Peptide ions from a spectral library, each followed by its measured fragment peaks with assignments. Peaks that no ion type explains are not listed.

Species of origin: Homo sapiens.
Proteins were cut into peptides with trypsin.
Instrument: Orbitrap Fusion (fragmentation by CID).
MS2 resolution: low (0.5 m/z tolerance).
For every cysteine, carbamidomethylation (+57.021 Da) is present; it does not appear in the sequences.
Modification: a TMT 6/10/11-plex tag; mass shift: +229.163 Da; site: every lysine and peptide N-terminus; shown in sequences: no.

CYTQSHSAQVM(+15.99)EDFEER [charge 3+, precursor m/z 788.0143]
503.9:17 "b6++" | 547.2:34 "b7++" | 573.8:30 "b8-H2O++" | 580.3:20 "y4" | 582.8:19 "b8++"
646.9:59 "b9++" | 695.3:18 "y5" | 696.5:44 "b10++" | 747.3:26 "y12++" | 760.8:100 "b11-H2O++"
769.6:27 "b11++" | 851.1:20 "b5-H2O" | 869.3:19 "b5" | 891.8:29 "b13++" | 971.2:20 "y7"
1006.3:19 "b6" | 1029.8:24 "b15++" | 1070.2:22 "y8" | 1094.3:14 "b16++" | 1198.2:12 "y9"
1269.2:12 "y10" | 1356.4:14 "y11"
Probability correct: 99%

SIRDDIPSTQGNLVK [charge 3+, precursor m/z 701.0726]
351.2:14 "b4++" | 376.3:32 "y1" | 408.9:100 "b5++" | 465.3:19 "b6++" | 475.4:40 "y2"
587.1:13 "y9++" | 588.4:17 "y3" | 643.7:16 "y10++" | 662.9:16 "b10-H2O++" | 671.9:39 "b10++"
757.6:73 "b12++" | 759.3:35 "y5" | 816.3:19 "b5" | 854.3:18 "b14-H2O++" | 863.8:12 "b14++"
929.3:18 "b6" | 1172.4:15 "y9" | 1285.5:15 "y10"
Probability correct: 99%

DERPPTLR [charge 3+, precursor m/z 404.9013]
175.2:3 "y1" | 292.3:5 "y5++" | 315.9:14 "b3++" | 345.3:53 "b1" | 370.5:11 "y6++"
426.1:9 "y7-H2O++ or y7-NH3++" | 435.0:100 "y7++" | 463.3:3 "b6++" | 474.3:2 "b2" | 486.3:3 "y4"
583.4:13 "y5" | 584.5:3 "y5 isotope"
Probability correct: 99%

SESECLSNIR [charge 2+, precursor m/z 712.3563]
317.2:12 "b1" | 418.3:9 "a2" | 446.2:32 "b2" | 489.2:12 "y4" | 533.3:11 "b3"
602.4:11 "y5" | 634.1:11 "a4" | 662.3:41 "b4" | 703.5:100 "precursor-H2O++" | 762.3:38 "y6"
763.3:7 "y6 isotope" | 822.2:38 "b5" | 891.4:13 "y7" | 907.4:7 "a6" | 935.3:37 "b6"
978.4:60 "y8" | 1004.3:11 "b7-H2O" | 1022.3:18 "b7" | 1107.2:19 "y9" | 1136.2:36 "b8"
1137.2:10 "b8 isotope" | 1249.3:26 "b9"
Probability correct: 99%

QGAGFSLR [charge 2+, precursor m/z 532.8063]
175.2:26 "y1" | 330.3:22 "a1" | 524.0:100 "precursor-H2O++" | 543.3:23 "b4" | 707.4:86 "y7"
708.5:12 "y7 isotope" | 777.4:81 "b6" | 872.5:23 "b7-H2O" | 890.5:58 "b7"
Probability correct: 99%